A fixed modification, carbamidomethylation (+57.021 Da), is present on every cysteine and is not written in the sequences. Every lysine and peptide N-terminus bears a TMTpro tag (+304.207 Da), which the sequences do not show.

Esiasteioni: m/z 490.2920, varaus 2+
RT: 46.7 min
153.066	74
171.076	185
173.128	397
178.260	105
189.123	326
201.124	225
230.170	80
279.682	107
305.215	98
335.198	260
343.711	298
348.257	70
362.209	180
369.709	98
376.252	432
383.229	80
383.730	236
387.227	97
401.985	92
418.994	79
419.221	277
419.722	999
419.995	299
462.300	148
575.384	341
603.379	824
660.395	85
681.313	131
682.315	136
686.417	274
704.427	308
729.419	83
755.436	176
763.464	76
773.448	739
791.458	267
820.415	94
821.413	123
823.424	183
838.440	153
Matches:
- ANITSLG: 85%
Monoisotopic mass: 978.5671 Da | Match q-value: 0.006 | Protein match: Dihydropyrimidinase-related protein 2 (Dpysl2, O08553) | Taxon: Mus musculus | Measured neutral mass: 978.569 Da | Order taken from the database: N2-I3, L6-G7
Interpreted peaks:
173.128  int SL-28
189.123  y2
201.124  int SL
305.215  tag ion
348.257  a1
376.252  b1
462.300  a2
575.384  a3
603.379  b3
686.417  b4-18
704.427  b4
763.464  a5
773.448  b5-18
791.458  b5

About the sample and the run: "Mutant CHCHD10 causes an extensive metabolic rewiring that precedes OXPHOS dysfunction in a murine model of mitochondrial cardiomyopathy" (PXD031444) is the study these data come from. The material is from Mus musculus. Sample conditions: material: heart. Protease used: trypsin. Fragmentation: HCD; instrument: Orbitrap Fusion Lumos.